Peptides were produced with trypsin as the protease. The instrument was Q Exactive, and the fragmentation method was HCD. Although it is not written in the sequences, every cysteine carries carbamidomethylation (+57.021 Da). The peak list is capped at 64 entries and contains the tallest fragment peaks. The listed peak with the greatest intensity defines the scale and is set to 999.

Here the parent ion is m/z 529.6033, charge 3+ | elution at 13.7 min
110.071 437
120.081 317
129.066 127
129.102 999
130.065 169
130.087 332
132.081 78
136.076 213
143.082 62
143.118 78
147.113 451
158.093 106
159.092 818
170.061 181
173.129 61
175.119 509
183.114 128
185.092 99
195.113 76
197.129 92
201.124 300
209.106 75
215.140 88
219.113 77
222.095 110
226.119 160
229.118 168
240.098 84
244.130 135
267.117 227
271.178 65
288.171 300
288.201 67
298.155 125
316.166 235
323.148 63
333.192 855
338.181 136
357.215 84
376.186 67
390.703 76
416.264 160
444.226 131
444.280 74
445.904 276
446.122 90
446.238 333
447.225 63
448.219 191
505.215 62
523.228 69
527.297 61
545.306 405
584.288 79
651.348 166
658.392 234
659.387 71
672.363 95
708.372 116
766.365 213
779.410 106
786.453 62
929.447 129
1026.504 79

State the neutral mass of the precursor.
In daltons, 1585.788, from (m/z − 1.00728) × 3.

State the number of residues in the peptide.
A total of 13 residues.

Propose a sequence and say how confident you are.
IDKEGQHAFIDWK 99%

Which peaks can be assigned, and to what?
129.102 y1-H2O
333.192 y2
159.092 imm(W)
147.113 y1
110.071 imm(H)
130.087 y1-NH3
120.081 imm(F)
201.124 a2
316.166 y2-NH3
448.219 y3
229.118 b2
708.372 y5
779.410 y6
357.215 b3
1026.504 b9
376.186 int. FID
447.225 int. AFID
323.148 int. GQH

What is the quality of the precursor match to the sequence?
m/z calculated: 529.6036. Resulting error: -0.5 ppm.

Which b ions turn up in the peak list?
b2, b3 and b9.

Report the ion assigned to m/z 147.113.
m/z 147.113 is y1: the last residue (K), charge 1+.

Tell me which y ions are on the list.
y1, y2, y3, y5 and y6.